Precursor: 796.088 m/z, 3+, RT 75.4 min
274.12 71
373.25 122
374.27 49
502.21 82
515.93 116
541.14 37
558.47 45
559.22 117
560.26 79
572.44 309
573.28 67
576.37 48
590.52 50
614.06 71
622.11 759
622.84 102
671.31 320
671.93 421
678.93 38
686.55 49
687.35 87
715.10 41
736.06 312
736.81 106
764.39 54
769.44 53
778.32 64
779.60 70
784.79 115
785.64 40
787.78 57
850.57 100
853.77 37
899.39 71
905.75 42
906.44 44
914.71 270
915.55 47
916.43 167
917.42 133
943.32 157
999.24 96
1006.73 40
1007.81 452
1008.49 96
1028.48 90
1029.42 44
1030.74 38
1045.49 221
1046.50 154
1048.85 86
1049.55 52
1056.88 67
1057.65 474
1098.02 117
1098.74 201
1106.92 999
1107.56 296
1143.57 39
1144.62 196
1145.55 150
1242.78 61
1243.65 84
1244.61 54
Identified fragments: 274.12 is y2 | 373.25 is y3 | 502.21 is y4 | 559.22 is y5 | 687.35 is y6 | 916.43 is y8 | 1045.49 is y9 | 1144.62 is y10 | 1243.65 is y11 | 678.93 is y12++ | 576.37 is b3 | 515.93 is b7++ | 1143.57 is b8 | 572.44 is b8++ | 1242.78 is b9 | 671.31 is b10++ | 736.06 is b11++ | 850.57 is b13++ | 914.71 is b14++ | 943.32 is b15++ | 1007.81 is b16++ | 1106.92 is b18++ | 899.39 is y8-NH3 | 1028.48 is y9-NH3 | 622.11 is b9++ or y11++ | 1098.02 is b18-NH3++ or b18-H2O++ | 1029.42 is y9-NH3 iso1 | 1046.50 is y9 iso1 | 1145.55 is y10 iso1 | 1244.61 is y11 iso1
Best candidate: M(ox)AK(tmt)PEEVLVVENDQGEVVR
Match probability: 99%
PTMs: oxidation on M1 and a TMT 6/10/11-plex tag on K3
Formula: C99[13C]4H173N26[15N]O35S
Intensity explained: 64%
Bond coverage: 12 of 18
Protein: Exportin-1 (XPO1, O14980)
Protein positions: 424-442
Neutral mass: 2385.242 Da

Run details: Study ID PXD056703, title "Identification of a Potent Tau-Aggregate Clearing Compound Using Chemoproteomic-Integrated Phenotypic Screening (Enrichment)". The sample under study is from Homo sapiens. Sample details: strain: SH-SY5Y; material: cell lysate; extract: streptavidin enrichment of probe-labelled proteins. The peptides come from proteins digested with trypsin. Instrument: Orbitrap Fusion Lumos (fragmentation by CID). Expect fragment mass errors of up to 0.5 m/z.